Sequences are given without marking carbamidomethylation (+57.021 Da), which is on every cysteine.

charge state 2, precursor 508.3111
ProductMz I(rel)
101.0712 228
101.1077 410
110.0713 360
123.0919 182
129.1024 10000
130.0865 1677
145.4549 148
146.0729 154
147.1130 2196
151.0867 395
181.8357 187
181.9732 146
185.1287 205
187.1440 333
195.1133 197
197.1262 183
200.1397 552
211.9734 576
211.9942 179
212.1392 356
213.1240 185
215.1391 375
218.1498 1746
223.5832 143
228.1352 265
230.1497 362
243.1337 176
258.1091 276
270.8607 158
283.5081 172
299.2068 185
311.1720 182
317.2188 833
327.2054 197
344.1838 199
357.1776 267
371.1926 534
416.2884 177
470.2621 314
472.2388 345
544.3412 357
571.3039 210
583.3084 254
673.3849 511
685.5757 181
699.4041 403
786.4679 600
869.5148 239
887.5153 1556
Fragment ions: immonium Q (101.07), a1 (101.11), y1-H2O (129.10), y1-NH3 (130.09), y1 (147.11), y2-H2O (200.14), b2-H2O (212.14), b2-NH3 (213.12), y2 (218.15), b2 (230.15), y3-H2O (299.21), y3 (317.22), internal-QVV (327.21), internal-TLE (344.18), internal-EQV (357.18), internal-LEQ (371.19), y4 (416.29), internal-LEQV (470.26), internal-TLEQ (472.24), y5 (544.34), b5-NH3 (583.31), y6 (673.38), b6 (699.40), y7 (786.47), b8 (869.51), y8 (887.52)
Proposed sequence: KTLEQVVAK
ID confidence: 99%
Mass error: +0.3 ppm
Share of listed intensity explained: 82%
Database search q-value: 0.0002
From protein: Cell division coordinator CpoB (cpoB, Q0K7W7)
Residues: 226-234
Protein's organism: Cupriavidus necator

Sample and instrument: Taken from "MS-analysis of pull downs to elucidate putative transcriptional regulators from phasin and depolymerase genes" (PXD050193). The sample under study is from Cupriavidus necator H16. Promoter pull-down assays with crude protein extracts of a Ralstonia eutropha (Cupriavidus necator) H16-derived PHA copolymer-producing strain were used to find putative transcriptional regulators of the phasin gene phaP1 and the depolymerase genes phaZ3 and phaZ5. Extracts came from the growth phase (24 h, basal PHA) and the PHA-accumulation phase (72 h) on canola oil. Cleaved with trypsin. The instrument used was Q Exactive HF. Fragment peaks have been charge-reduced to 1+ wherever their charge could be determined.